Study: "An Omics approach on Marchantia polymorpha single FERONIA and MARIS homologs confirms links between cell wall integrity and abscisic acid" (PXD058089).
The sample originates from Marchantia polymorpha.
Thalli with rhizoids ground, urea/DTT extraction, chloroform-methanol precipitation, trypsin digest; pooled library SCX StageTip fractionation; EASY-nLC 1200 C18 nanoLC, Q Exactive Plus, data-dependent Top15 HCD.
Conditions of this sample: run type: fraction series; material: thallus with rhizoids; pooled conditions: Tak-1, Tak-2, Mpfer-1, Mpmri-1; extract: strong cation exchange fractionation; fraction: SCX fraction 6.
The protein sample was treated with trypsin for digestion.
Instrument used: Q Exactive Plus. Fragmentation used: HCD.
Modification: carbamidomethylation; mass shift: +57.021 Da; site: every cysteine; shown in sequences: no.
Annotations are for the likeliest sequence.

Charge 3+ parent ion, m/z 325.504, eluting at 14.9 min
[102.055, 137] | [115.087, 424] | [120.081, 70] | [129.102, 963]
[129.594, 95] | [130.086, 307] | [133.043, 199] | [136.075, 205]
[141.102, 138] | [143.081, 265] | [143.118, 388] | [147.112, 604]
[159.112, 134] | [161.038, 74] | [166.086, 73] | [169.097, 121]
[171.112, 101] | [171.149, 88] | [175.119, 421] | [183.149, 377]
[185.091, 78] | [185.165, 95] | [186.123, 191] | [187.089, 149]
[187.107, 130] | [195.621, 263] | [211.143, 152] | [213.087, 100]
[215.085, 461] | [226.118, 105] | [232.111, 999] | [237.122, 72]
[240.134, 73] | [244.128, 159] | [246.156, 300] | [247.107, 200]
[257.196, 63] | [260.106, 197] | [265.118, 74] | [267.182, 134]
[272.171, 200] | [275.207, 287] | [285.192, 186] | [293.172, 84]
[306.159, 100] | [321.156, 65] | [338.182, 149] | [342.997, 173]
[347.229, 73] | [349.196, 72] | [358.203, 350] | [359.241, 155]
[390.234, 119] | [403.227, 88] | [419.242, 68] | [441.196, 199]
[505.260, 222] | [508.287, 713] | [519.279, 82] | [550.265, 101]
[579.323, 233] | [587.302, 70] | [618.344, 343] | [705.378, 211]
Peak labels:
y1-H2O 129.102
y2-NH3++ 129.594
y1-NH3 130.086
a1 133.043
y1 147.112
y3-NH3++ 187.107
y3++ 195.621
a2 232.111
y4-H2O++ 244.128
y2-H2O 257.196
b2 260.106
y2 275.207
y6-H2O++ 349.196
y6++ 358.203
y3 390.234
int(PLDD) 441.196
y4 505.260
y5 618.344
Candidate: CVPLDDKK (0.99)
Chemical formula: C41H71N11O14S
Share of listed intensity explained: 41%
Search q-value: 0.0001
Observed mass: 973.490 Da